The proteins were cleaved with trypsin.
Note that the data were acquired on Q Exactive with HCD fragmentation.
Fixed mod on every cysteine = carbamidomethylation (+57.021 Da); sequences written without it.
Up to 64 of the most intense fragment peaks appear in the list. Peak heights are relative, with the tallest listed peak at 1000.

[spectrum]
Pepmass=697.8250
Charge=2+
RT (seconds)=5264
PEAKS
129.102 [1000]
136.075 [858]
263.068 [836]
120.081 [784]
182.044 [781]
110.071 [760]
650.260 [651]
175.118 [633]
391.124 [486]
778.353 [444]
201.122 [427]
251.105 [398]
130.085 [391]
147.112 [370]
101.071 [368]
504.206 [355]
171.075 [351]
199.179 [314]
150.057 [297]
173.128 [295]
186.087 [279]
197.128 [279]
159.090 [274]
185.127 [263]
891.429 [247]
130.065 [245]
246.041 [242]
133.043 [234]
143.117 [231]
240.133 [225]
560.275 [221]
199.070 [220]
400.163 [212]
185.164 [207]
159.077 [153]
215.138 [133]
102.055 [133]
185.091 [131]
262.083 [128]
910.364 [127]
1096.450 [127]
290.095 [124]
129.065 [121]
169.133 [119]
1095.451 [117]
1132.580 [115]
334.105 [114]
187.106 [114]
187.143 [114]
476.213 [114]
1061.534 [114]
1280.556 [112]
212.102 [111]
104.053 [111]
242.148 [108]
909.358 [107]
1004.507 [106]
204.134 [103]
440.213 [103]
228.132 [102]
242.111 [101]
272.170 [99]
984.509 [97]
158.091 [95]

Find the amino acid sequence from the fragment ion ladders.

With m/z 697.8250 and charge 2+, the precursor has a neutral mass of 1393.635 Da.

y-ion series, C-terminus onward, starting at 19.018 (water plus a proton):
y1 150.057: +131.039 = M
y2 251.105: +101.048 = T
y? 650.260: +399.155 = a gap, left open
y? 778.353: +128.093 = K
y? 891.429: +113.076 = L/I
y? 1004.507: +113.078 = L/I
y? 1061.534: +57.027 = G
y? 1132.580: +71.046 = A
Remaining mass between the last y ion and MH+: 262.06 = a gap that fits D + M(+15.99), or M + M (order open)

b ladder from the N-terminus, baseline proton = 1.007:
b2 263.068: +262.061 = a gap that fits D + M(+15.99) (order open)
b3 334.105: +71.037 = A
b4 391.124: +57.019 = G
b5 504.206: +113.082 = L/I
b? 984.509: +480.303 = a gap, left open
Mass difference, last b ion to MH+ minus H2O: 392.12 = a gap, left open

Joining the ladders at b 984.509 and y 650.260: 239.12 = a gap, left open
Joining the ladders at b 984.509 and y 251.105: 160.04 = C(+57.02)

The steps fix <gap 262.061>AGLLK<gap 239.12>CTM, where a mass stands for residues that they leave open. L stands for leucine or isoleucine, which have the same mass.

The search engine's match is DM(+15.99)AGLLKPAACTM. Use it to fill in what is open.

262.061: DM(+15.99), 262.062 by calculation
239.12: PAA, 239.127 by calculation
Calculated mass 1393.640 Da; observed 1393.635 Da.

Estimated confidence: 99%
Peak identities: imm. M = 104.053; imm. C(cam) = 133.043; y1 = 150.057; b2-CH4SO = 199.070; internal PAA = 240.133; internal AGL = 242.148; y2 = 251.105; b2 = 263.068; b3 = 334.105; b4 = 391.124; internal PAAC = 400.163; b5-CH4SO = 440.213; a5 = 476.213; b5 = 504.206; y6 = 650.260; y7 = 778.353; y8 = 891.429; b10 = 984.509; y9 = 1004.507; y10 = 1061.534; y11 = 1132.580